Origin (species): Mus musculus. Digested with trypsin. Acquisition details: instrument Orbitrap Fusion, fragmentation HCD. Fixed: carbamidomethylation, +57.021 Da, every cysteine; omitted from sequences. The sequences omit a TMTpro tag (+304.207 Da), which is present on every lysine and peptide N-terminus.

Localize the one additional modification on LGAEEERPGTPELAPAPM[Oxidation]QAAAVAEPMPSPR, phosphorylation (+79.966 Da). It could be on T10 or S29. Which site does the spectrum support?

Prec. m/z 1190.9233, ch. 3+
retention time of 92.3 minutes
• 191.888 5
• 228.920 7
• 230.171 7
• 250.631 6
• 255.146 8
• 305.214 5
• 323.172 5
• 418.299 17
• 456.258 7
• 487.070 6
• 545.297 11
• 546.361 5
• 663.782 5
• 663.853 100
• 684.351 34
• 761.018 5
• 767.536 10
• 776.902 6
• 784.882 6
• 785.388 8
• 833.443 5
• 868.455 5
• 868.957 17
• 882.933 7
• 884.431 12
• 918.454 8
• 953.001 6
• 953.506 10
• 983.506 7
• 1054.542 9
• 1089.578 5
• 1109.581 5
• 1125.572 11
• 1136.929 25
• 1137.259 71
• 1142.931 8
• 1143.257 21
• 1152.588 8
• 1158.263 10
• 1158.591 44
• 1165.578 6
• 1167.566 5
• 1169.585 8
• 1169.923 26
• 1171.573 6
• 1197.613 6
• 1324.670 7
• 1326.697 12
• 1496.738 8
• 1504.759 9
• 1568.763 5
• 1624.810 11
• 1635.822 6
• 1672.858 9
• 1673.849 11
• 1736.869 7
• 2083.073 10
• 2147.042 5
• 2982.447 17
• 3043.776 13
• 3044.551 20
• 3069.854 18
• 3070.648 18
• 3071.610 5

The observation of y6 at 684.351, y8 at 884.431 and y11 at 1125.572 is consistent with T10 and inconsistent with S29. Result: site T10, LGAEEERPGT[Phospho]PELAPAPM[Oxidation]QAAAVAEPMPSPR.

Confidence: almost certain
Fragment ions: b10-H3PO4 2+ (663.853), y6 (684.351), p-CH4SO 3+ M+1 (1169.923), b1 (418.299), b14-H3PO4 2+ (868.957), b10-H3PO4 (1326.697), y8 (884.431), y11 (1125.572), b7 2+ (545.297), y17-CH4SO M+1 (1673.849), b16-H3PO4 2+ M+1 (953.506), p-H3PO4 3+ (1158.263), y21-CH4SO (2083.073), y15-CH4SO (1504.759), y10 (1054.542), y17-CH4SO (1672.858), y15 2+ M+1 (785.388), p-CH4SO 3+ (1169.585), y2-NH3 (255.146), y9 (983.506), y4 (456.258), y13 (1324.670), b16-H3PO4 2+ (953.001), y15 2+ (784.882), b12-H3PO4 2+ (776.902), b3 (546.361), y15 (1568.763), tag ion (305.214), b13-H3PO4 2+ (833.443), b7 (1089.578)